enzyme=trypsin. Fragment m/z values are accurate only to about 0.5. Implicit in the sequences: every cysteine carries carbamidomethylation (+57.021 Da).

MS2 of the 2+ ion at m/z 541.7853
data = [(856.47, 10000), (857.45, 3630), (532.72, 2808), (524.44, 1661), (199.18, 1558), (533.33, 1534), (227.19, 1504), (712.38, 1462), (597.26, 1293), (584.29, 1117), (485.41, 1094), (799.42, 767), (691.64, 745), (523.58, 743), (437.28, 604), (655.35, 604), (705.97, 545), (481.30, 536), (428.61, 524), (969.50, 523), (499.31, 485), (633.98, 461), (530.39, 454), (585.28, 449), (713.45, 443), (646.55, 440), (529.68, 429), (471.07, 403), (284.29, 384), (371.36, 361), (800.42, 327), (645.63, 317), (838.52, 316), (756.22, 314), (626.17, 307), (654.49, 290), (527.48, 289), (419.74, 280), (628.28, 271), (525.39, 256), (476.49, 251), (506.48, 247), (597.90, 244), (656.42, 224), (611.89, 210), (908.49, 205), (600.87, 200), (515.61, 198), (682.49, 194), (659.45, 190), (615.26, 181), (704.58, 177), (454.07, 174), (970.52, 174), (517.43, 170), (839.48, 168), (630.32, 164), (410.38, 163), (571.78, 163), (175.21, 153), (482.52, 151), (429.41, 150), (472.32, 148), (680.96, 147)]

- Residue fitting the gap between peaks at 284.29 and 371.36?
  gap=87.07; residue=serine (S); residue mass=87.03

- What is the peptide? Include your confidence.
  ILGSGAFFDR - near certain

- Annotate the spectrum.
  a2: 199.18
b2: 227.19
b3: 284.29
b4: 371.36
y3: 437.28
b6-H2O: 481.30
y9^2+: 485.41
b6: 499.31
prec-H2O^2+: 532.72
y4: 584.29
y4 isotope: 585.28
b7-H2O: 628.28
y5: 655.35
y5 isotope: 656.42
y6: 712.38
y6 isotope: 713.45
y7: 799.42
y7 isotope: 800.42
y8: 856.47
y8 isotope: 857.45
b9: 908.49
y9: 969.50
y9 isotope: 970.52

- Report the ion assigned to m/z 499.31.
  The identity of the m/z 499.31 peak is b6: the first 6 residues (ILGSGA), charge 1+.